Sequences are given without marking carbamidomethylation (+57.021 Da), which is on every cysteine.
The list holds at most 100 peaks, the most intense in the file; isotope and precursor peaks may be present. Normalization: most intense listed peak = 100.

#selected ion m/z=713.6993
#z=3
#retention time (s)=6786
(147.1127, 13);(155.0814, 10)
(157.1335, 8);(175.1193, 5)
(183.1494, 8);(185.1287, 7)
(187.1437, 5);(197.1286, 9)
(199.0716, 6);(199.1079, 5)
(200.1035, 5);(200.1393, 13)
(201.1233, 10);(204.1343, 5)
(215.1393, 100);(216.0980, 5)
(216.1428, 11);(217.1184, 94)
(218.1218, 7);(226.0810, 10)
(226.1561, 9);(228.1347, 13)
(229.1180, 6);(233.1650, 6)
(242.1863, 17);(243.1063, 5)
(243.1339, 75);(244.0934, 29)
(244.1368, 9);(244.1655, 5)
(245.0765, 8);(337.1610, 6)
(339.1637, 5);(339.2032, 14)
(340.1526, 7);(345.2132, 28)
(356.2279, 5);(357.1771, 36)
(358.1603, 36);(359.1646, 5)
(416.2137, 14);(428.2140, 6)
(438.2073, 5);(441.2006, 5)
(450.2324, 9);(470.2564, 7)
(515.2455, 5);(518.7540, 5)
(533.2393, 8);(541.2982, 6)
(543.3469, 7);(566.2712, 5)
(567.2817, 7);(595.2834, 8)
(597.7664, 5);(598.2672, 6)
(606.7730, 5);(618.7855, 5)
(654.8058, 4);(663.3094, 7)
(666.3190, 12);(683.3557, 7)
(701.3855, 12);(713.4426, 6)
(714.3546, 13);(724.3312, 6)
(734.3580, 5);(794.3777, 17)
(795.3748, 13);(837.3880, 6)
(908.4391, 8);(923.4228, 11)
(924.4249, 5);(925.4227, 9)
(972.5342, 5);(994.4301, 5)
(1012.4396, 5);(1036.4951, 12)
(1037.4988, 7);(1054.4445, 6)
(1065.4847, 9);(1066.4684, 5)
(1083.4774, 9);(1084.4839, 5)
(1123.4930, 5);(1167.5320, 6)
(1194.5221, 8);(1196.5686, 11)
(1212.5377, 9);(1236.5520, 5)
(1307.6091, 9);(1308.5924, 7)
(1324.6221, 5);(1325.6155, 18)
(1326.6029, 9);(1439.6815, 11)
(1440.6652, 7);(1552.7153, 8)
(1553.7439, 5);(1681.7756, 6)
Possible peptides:
  IEDLTQHAQMSAIENLKPT (confidence 99%)
Modifications: none
Chemical formula: C91H151N25O32S
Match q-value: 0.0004
From protein: Nascent polypeptide-associated complex subunit alpha (icd-2, Q86S66)
Position in protein: 114-132
Organism: Caenorhabditis elegans
Neutral mass: 2138.076 Da
Order taken from the database: I1-E2, L4-A8, S11-A12, E14-N15, P18-T19
Labelled peaks: 217.12 -> y2; 345.21 -> y3; 701.39 -> y6; 972.53 -> y9; 243.13 -> b2; 358.16 -> b3; 908.44 -> b8; 1036.50 -> b9; 518.75 -> b9^2; 1167.53 -> b10; 1325.62 -> b12; 663.31 -> b12^2; 1681.78 -> b15; 199.11 -> y2-H2O; 340.15 -> b3-H2O; 1236.55 -> b11-H2O; 618.79 -> b11-H2O^2; 1307.61 -> b12-H2O; 1308.59 -> b12-NH3; 654.81 -> b12-NH3^2; 215.14 -> a2; 157.13 -> int. AI-CO; 185.13 -> int. AI; 200.10 -> int. AQ; 200.14 -> int. NL-CO; 201.12 -> int. DL-CO; 216.10 -> int. EN-CO; 226.08 -> int. EN-H2O; 226.16 -> int. KP; 228.13 -> int. NL; 229.12 -> int. DL; 242.19 -> int. LK; 244.09 -> int. EN; 245.08 -> int. ED; 337.16 -> int. QHA; 339.16 -> int. IEN-H2O; 356.23 -> int. NLK; 357.18 -> int. IEN; 428.21 -> int. AIEN; 438.21 -> int. TQHA; 216.14 -> a2 M+1; 218.12 -> y2 M+1; 244.14 -> b2 M+1; 359.16 -> b3 M+1; 1037.50 -> b9 M+1

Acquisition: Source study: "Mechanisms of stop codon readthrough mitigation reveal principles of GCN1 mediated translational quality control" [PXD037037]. Organisms in this study: Caenorhabditis elegans and Homo sapiens. Digest: trypsin. Acquired on Q Exactive HF with HCD.